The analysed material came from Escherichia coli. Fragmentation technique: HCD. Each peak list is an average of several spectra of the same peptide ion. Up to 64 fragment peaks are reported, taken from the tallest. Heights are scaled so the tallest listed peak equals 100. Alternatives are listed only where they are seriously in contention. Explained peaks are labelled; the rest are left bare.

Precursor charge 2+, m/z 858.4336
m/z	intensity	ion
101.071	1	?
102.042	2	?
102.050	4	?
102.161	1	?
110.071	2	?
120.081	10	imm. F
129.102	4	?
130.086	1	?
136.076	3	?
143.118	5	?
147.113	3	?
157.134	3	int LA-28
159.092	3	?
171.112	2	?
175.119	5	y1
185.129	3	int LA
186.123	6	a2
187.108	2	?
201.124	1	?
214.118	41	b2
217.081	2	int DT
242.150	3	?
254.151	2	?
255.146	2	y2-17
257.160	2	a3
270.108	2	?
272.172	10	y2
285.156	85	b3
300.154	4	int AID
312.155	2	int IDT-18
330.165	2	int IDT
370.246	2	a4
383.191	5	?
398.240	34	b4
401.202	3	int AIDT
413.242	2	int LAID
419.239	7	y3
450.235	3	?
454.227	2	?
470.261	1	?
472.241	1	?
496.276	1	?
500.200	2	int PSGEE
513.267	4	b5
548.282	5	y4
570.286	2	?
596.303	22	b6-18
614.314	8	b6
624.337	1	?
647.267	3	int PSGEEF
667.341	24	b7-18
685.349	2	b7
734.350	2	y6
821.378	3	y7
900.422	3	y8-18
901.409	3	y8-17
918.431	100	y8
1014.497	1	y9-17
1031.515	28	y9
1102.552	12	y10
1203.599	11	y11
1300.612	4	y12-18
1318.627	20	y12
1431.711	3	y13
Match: [+43.0058]-GLAIDTALPSGEEFPR
Posterior probability: 99%
Mods: carbamylation on the N-terminus
From protein: Glucans biosynthesis protein G (mdoG, P33136)
Organism: Escherichia coli
Order taken from the database: G1-L2, G11-E12